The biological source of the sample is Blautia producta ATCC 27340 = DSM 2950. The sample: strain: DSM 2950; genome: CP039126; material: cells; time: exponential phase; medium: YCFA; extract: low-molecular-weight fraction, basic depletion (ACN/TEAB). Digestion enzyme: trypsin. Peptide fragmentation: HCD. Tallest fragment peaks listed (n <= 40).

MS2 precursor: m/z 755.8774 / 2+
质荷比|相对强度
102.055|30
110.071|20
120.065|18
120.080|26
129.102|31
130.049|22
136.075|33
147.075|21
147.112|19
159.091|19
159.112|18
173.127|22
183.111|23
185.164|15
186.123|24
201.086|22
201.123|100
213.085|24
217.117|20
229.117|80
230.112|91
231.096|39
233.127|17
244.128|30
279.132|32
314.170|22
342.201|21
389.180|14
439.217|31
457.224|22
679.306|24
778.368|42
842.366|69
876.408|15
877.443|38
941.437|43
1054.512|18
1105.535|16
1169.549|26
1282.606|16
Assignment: EVLDLVYNAM[Oxidation]AEK
Posterior probability: 99%
Precursor mass error: +1.2 ppm | Share of listed intensity explained: 54% | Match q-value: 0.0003 | From protein: UPF0297 protein GXM18_20580 (GXM18_20580, A0ABX6JEF4) | Position in protein: 23-35 | Species: Blautia producta | Order not shown by the fragments: E1-V2, N8-E12
Marked peaks:
a1: 102.055
y1-H2O: 129.102
Y immonium: 136.075
y1: 147.112
int AE: 201.086
a2: 201.123
b2: 229.117
b3: 342.201
b4-H2O: 439.217
b4: 457.224
y6: 679.306
y7-CH4SO: 778.368
y7: 842.366
y8-CH4SO: 877.443
y8: 941.437
y9: 1054.512
y10: 1169.549